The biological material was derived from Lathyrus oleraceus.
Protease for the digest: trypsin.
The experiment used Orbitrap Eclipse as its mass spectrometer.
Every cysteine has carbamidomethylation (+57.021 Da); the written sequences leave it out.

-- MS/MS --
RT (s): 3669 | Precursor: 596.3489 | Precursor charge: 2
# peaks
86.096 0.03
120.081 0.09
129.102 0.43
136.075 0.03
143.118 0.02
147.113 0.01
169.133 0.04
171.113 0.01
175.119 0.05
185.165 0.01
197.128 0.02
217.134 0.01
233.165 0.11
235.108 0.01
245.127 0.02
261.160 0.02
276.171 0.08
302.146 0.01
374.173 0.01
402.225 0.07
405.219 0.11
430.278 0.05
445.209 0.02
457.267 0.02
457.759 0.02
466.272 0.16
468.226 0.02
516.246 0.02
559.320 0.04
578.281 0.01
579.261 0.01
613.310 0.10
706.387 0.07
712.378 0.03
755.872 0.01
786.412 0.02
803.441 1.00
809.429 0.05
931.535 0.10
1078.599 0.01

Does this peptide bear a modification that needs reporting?
Modifications to report: none.

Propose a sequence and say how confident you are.
1) LFKPFEAAIR, probability 99%

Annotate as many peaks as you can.
86.096 = imm(L/I) | 120.081 = imm(F) | 175.119 = y1 | 217.134 = int(PF-CO) | 233.165 = a2 | 245.127 = int(PF) | 261.160 = b2 | 276.171 = int(FK) | 374.173 = int(PFE) | 402.225 = y7^2 | 430.278 = y4 | 445.209 = int(PFEA) | 457.267 = y8-H2O^2 | 457.759 = y8-NH3^2 | 466.272 = y8^2 | 516.246 = int(PFEAA) | 559.320 = y5 | 706.387 = y6 | 786.412 = y7-NH3 | 803.441 = y7 | 931.535 = y8 | 1078.599 = y9

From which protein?
Ketoreductase domain-containing protein (KIW84_052652, A0A9D5AHQ7, Pisum sativum), residues 210 to 219.

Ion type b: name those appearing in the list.
b2.

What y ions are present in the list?
y1, y4, y5, y6, y7, y8 and y9.

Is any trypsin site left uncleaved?
No site was missed.